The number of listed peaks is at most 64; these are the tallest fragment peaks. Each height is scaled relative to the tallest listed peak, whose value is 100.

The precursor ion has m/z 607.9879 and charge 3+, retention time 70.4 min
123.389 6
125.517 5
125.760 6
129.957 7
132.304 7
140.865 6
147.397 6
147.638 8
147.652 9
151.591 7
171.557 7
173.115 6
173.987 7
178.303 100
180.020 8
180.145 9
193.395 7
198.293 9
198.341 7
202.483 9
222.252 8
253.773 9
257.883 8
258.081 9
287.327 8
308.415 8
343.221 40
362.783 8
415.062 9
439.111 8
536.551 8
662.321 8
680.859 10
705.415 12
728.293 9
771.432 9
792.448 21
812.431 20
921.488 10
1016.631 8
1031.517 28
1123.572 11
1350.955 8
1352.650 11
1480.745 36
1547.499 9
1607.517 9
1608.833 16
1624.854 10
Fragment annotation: 343.221 z3 +ALR, 705.415 z6 +YAK, 792.448 z7 +S, 921.488 z8 +E, 1123.572 z10 +AM, 771.432 c8, 1031.517 c10 +ME, 1352.650 c13 +SYA, 1480.745 c14 +K, 1608.833 z15+H
Top hit: TPGKEAVAMESYAKALR
Chance of being right: 0.90
Also possible: n/a
Modified residues: none | Matched intensity: 32% | Bonds covered: 7 of 16 | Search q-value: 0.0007 | Precursor neutral mass: 1820.942 Da | Stretches of unproven order: T1-V7, Y12-A13, A15-R17

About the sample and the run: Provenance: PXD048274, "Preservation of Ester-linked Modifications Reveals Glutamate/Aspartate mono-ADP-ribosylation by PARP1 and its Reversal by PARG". This sample is of Homo sapiens origin. Experimental condition: strain: U2OS; material: cells; genotype: HPF1 knockout; treatment: hydrogen peroxide; dose: 2 mM; time: 10 min; extract: whole cell lysate, mono-ADP-ribose peptide enrichment. The digestion used trypsin. Fragmentation by ETD; spectra measured on Orbitrap Fusion Lumos.